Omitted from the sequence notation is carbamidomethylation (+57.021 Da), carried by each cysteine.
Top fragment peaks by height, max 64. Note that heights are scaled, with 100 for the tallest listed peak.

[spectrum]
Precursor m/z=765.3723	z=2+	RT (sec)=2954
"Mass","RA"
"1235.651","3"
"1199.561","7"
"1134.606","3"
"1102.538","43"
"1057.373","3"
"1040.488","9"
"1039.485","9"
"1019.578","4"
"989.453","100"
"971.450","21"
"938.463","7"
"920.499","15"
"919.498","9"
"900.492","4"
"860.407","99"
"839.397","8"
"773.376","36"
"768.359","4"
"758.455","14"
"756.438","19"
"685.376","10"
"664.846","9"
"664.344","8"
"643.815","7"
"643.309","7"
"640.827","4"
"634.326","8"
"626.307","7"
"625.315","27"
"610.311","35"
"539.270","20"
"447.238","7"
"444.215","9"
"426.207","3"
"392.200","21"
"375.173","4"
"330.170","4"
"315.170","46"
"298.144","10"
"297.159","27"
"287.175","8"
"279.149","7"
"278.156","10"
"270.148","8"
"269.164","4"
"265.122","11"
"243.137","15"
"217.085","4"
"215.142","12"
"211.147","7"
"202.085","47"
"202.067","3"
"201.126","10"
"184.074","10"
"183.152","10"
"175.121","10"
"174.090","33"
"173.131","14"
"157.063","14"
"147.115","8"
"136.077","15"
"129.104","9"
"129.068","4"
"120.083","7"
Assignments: 147.115 [y1], 278.156 [y2], 392.200 [y3], 539.270 [y4], 610.311 [y5], 773.376 [y6], 860.407 [y7], 989.453 [y8], 1102.538 [y9], 129.104 [y1-H2O], 375.173 [y3-NH3], 971.450 [y8-H2O], 215.142 [int LE-CO], 217.085 [int ES], 243.137 [int LE], 330.170 [int LES], 120.083 [F immonium], 136.077 [Y immonium]
Best match: [Carbamyl]-AKNALESYAFNMK [strong]
Modified residues: carbamylation on the N-terminus; Formula: C67H104N18O21S; Monoisotopic mass: 1528.7344 Da; Explained intensity: 48%; Residues whose order the peaks leave open: A1-A4

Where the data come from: Sample source (organism): Homo sapiens. MS/MS fragmentation: HCD.